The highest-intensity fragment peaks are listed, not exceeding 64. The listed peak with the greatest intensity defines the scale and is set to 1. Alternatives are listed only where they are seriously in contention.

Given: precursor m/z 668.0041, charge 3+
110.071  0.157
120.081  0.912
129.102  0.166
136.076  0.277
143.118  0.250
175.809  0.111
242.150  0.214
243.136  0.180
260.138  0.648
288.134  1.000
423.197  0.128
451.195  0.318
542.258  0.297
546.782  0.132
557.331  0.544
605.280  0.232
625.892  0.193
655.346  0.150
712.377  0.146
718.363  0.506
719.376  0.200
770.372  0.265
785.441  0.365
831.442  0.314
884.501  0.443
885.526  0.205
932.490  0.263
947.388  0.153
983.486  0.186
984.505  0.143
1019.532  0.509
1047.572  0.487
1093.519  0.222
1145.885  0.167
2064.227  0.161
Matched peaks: 605.28 y5, 718.36 y6, 831.44 y7, 932.49 y8, 1019.53 y9, 242.15 b2, 542.26 b4, 655.35 b5, 770.37 b6, 983.49 b8, 129.10 y1-H2O
Likeliest peptide: LQNE(cam)LDNVSTLLEEAEK
Confidence: leaning
Other contenders: (cam)-LQNELDNVSTLLEEAEK (doubtful)
These differ only in where the modification sits.
Neutral mass: 2000.990 Da

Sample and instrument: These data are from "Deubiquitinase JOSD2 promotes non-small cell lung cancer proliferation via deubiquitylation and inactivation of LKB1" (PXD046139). The sample originates from Homo sapiens. Sample details: material: cell lysate affinity pull-down. Proteolytic enzyme: trypsin. Which instrument and fragmentation? Q Exactive Plus and HCD.